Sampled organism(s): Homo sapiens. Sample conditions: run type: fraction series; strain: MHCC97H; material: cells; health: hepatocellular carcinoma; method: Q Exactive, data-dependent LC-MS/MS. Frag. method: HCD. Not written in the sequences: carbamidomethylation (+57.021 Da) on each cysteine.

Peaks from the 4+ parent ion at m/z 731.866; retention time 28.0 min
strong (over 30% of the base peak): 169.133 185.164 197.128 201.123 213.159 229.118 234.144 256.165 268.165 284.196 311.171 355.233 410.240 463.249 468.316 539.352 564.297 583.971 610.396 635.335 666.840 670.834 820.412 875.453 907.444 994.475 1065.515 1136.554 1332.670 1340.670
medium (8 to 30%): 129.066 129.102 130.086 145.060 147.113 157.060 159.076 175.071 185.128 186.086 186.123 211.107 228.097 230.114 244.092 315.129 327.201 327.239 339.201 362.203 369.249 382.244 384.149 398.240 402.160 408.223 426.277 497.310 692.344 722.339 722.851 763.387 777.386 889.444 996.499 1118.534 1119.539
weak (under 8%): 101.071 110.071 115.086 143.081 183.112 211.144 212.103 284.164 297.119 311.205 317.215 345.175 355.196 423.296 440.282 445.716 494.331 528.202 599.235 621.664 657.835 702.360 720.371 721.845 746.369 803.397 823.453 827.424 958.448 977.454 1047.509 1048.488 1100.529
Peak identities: 147.113: y1, 234.144: y2, 362.203: y3, 463.249: y4, 564.297: y5, 635.335: y6, 763.387: y7, 820.412: y8, 907.444: y9, 994.475: y10, 1065.515: y11, 1136.554: y12, 1332.670: y14, 666.840: y14++, 702.360: y15++, 213.159: b2, 284.196: b3, 355.233: b4, 468.316: b5, 539.352: b6, 610.396: b7, 129.102: y1-H2O, 130.086: y1-NH3, 345.175: y3-NH3, 746.369: y7-NH3, 803.397: y8-NH3, 889.444: y9-H2O, 445.716: y9-NH3++, 977.454: y10-NH3, 1047.509: y11-H2O, 1048.488: y11-NH3, 1118.534: y12-H2O, 1119.539: y12-NH3, 657.835: y14-H2O++, 185.164: a2, 327.239: a4, 115.086: internal AA-CO, 143.081: internal AA, 145.060: internal SG, 157.060: internal SS-H2O, 159.076: internal AS, 169.133: internal PV-CO, 175.071: internal SS, 185.128: internal LA, 186.086: internal GQ, 197.128: internal PV, 212.103: internal TQ-H2O, 230.114: internal TQ, 256.165: internal LAA, 268.165: internal APV, 327.201: internal AALA, 339.201: internal APVA, 355.196: internal SAPV, 369.249: internal LAAL, 101.071: immonium Q
Putative peptide: VLAALAASSGSSSASSSSAPVAASSGQATTQSK [confident]
Elemental formula: C118H202N36O50
Calculated monoisotopic mass: 2923.4371 Da
Source protein: E3 ubiquitin-protein ligase UBR4 (UBR4, Q5T4S7)
Protein's organism: Homo sapiens
Neutral mass: 2923.435 Da